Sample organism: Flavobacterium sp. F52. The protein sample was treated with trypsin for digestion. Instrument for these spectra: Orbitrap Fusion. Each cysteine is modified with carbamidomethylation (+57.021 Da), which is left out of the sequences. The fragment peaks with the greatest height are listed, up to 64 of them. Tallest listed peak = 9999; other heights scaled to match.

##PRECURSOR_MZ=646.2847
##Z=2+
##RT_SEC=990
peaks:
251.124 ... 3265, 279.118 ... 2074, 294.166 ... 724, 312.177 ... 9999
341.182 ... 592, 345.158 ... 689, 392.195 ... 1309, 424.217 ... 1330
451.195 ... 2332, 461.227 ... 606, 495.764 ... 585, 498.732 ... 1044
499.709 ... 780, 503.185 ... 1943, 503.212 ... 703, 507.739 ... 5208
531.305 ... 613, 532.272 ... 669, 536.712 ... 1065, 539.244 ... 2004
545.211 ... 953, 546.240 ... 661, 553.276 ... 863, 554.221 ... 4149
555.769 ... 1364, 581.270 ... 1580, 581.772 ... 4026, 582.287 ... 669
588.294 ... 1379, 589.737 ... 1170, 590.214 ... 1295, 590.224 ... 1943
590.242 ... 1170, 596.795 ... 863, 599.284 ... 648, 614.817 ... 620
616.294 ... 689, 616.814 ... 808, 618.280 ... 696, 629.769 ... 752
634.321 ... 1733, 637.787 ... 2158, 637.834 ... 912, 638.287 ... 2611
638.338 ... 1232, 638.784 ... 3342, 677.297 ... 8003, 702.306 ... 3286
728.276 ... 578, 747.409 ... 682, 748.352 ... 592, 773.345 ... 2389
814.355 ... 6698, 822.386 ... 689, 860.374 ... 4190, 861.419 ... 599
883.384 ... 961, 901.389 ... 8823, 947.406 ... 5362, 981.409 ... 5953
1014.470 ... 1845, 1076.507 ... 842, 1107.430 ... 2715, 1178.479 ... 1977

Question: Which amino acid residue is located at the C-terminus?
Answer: Lysine (K)

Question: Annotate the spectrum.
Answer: 345.158 b3; 424.217 y3; 539.244 y4; 545.211 y9-H2O²⁺; 554.221 y9²⁺; 589.737 y10²⁺; 590.242 y10²⁺ 13C; 702.306 y5; 773.345 y6; 860.374 y7; 947.406 y8; 1107.430 y9; 1178.479 y10

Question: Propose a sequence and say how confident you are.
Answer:
#1 IACSSAYDNYK: high
Likely co-fragmented peptide: MFLSHSYDHR, 2+, precursor 646.79. Ions: 312.177 y2; 392.195 b3; 677.297 y5; 814.355 y6; 901.389 y7; 981.409 b8; 1014.470 y8